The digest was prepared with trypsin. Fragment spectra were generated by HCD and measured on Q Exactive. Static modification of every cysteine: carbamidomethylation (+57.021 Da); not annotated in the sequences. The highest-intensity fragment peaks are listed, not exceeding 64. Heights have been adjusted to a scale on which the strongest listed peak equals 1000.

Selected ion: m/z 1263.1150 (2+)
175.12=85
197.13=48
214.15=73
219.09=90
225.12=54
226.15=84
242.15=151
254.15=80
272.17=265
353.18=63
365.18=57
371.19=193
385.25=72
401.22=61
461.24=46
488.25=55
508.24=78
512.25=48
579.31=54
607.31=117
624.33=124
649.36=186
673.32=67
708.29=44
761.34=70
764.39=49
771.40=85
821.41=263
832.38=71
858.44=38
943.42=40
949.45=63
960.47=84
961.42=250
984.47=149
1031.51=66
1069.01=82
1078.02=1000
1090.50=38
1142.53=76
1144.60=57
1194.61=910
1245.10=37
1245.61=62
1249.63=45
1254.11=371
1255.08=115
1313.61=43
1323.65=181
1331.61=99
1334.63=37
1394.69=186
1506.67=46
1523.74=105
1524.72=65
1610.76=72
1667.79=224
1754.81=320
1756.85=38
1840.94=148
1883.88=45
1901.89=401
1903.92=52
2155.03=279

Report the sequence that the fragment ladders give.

Charge 2+ and m/z 1263.1150 put the neutral mass of the precursor at 2524.215 Da.

y series (read from the C-terminus; start 19.018, water plus a proton):
y1 175.12: +156.10 = R
y2 272.17: +97.05 = P
y3 385.25: +113.08 = L/I
y5 649.36: +264.11 = a mass that would fit T + Y
y6 764.39: +115.03 = D
y7 821.41: +57.02 = G
y8 984.47: +163.06 = Y
y10 1194.61: +210.14 = a mass that would fit L/I + P
y11 1323.65: +129.04 = E
y12 1394.69: +71.04 = A
y13 1523.74: +129.05 = E
y14 1610.76: +87.02 = S
y15 1667.79: +57.03 = G
y16 1754.81: +87.02 = S
y17 1901.89: +147.08 = F
y? 2155.03: +253.14 = a mass that would fit P + R
MH+ exceeds the last y ion by 370.19, corresponding to a gap, left open

b ladder as read from the N-terminus, with a proton (1.007) as the base:
b2 242.15: +241.14 = a mass that would fit L/I + Q
b3 371.19: +129.04 = E
b? 624.33: +253.14 = a mass that would fit P + R
b? 771.40: +147.07 = F
b? 858.44: +87.04 = S
b? 1331.61: +473.17 = a gap, left open

Putting the steps together: {241.14}E{253.14}FSGSEAE{210.14}YGD{264.11}LPR. This is not a full sequence. Leu and Ile weigh the same, so both are written L.

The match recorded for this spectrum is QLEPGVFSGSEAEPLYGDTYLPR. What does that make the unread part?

QL accounts for the 241.14 gap (calc. 241.143).
PGV accounts for the 253.14 gap (calc. 253.143).
PL accounts for the 210.14 gap (calc. 210.137).
TY accounts for the 264.11 gap (calc. 264.111).
Calculated mass 2524.212 Da; observed 2524.215 Da.

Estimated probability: 99%
Labelled peaks: 1078.02 y20++ | 1194.61 y10+ | 1901.89 y17+ | 1254.11 prec-H2O++ | 1754.81 y16+ | 2155.03 y20+ | 272.17 y2+ | 821.41 y7+ | 1667.79 y15+ | 371.19 b3+ | 1394.69 y12+ | 649.36 y5+ | 1323.65 y11+ | 242.15 b2+ | 984.47 y8+ | 624.33 b6+ | 607.31 b6-NH3+ | 1523.74 y13+ | 1331.61 b13+ | 175.12 y1+ | 771.40 b7+ | 1069.01 y20-H2O++ | 254.15 int PGV | 508.24 b5-NH3+ | 1142.53 y21++ | 214.15 a2+ | 385.25 y3+ | 1610.76 y14+ | 1524.72 b15-NH3+ | 353.18 b3-H2O+ | 401.22 int PGVF | 488.25 int PGVFS | 225.12 b2-NH3+ | 764.39 y6+ | 1883.88 y17-H2O+ | 858.44 b8+